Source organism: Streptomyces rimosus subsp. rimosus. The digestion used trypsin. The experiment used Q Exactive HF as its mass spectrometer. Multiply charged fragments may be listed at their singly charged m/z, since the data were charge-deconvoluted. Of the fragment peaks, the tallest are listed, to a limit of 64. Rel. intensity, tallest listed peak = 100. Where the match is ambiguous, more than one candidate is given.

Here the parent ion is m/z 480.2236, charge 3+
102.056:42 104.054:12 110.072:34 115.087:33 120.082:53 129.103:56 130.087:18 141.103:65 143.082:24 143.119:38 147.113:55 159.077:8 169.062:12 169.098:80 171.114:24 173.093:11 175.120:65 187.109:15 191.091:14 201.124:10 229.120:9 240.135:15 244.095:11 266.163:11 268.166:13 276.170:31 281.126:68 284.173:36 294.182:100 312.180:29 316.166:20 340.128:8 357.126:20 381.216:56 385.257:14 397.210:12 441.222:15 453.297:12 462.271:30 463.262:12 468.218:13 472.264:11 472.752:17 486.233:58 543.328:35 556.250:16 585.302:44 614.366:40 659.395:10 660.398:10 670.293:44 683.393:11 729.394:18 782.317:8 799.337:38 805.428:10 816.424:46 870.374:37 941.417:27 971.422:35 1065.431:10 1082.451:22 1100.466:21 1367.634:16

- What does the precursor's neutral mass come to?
  1437.649 Da, found by subtracting 1.00728 from the m/z and multiplying the difference by 3.

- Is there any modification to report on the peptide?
  Modifications to report: none.

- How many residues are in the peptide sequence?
  The peptide is 13 residues long.

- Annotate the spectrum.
  y1 +R = 175.120 | y2 +H = 312.180 | y3 +E = 441.222 | y4 +D = 556.250 | y5 +N = 670.293 | y6 +E = 799.337 | y7 +A = 870.374 | y8 +T = 971.422 | y9 +E = 1100.466 | y12 +PAV = 1367.634 | b2 +AP = 169.098 | b3 +A = 240.135 | y6-NH3 = 782.317 | y9-H2O = 1082.451 | a2 = 141.103 | internal PAV = 268.166 | internal PAVE = 397.210 | E immonium = 102.056 | H immonium = 110.072

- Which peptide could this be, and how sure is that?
  APAVETAENDEHR [99%]

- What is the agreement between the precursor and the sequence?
  m/z (calc) = 480.2234; error = +0.4 ppm.

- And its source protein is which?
  Adenosylhomocysteinase (ahcY, A0ABY3Z5Q4), residues 166 to 178.

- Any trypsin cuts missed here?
  No.